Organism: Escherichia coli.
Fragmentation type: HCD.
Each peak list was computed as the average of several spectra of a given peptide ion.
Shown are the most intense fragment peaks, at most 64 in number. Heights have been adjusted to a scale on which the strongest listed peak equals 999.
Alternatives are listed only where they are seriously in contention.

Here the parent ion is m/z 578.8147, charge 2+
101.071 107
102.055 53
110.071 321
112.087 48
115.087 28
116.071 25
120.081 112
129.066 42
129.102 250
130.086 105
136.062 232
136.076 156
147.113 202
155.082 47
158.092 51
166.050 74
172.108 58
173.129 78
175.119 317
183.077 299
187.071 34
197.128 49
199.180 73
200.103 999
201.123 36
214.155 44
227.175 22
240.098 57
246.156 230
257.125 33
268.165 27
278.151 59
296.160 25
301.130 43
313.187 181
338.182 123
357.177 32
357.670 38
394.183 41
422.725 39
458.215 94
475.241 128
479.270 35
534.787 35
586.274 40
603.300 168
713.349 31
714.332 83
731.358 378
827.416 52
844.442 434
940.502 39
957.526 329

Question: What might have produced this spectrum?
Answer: {"AQIIQQHYR": "99%"}

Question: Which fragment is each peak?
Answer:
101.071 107 Imm-Q
102.055 53 unknown
110.071 321 Imm-H
112.087 48 Imm-R-NH3
115.087 28 unknown
116.071 25 unknown
120.081 112 unknown
129.066 42 unknown
129.102 250 unknown
130.086 105 unknown
136.062 232 unknown
136.076 156 Imm-Y
147.113 202 unknown
155.082 47 unknown
158.092 51 y1-NH3
166.050 74 unknown
172.108 58 a2
173.129 78 unknown
175.119 317 y1
183.077 299 b2-NH3
187.071 34 unknown
197.128 49 unknown
199.180 73 II-CO internal
200.103 999 b2
201.123 36 unknown
214.155 44 unknown
227.175 22 II internal
240.098 57 unknown
246.156 230 unknown
257.125 33 QQ internal
268.165 27 unknown
278.151 59 unknown
296.160 25 b3-NH3
301.130 43 HY internal
313.187 181 b3
338.182 123 y2
357.177 32 unknown
357.670 38 y5-NH3++
394.183 41 QQH internal
422.725 39 y6++
458.215 94 y3-NH3
475.241 128 y3
479.270 35 y7++
534.787 35 y8-NH3++
586.274 40 y4-NH3
603.300 168 y4
713.349 31 unknown
714.332 83 y5-NH3
731.358 378 y5
827.416 52 y6-NH3
844.442 434 y6
940.502 39 y7-NH3
957.526 329 y7

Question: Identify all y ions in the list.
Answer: y1, y2, y3, y4, y5, y6 and y7.

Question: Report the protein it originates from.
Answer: Ribonucleoside-diphosphate reductase 2 subunit beta (nrdF, P37146), residues 135 to 143.

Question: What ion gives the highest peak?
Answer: Peak at m/z 200.103, assigned b2: the first 2 residues (AQ), charge 1+.

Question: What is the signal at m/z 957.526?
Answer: The ion y7 gives the peak at m/z 957.526; it corresponds to the last 7 residues (IIQQHYR), charge 1+.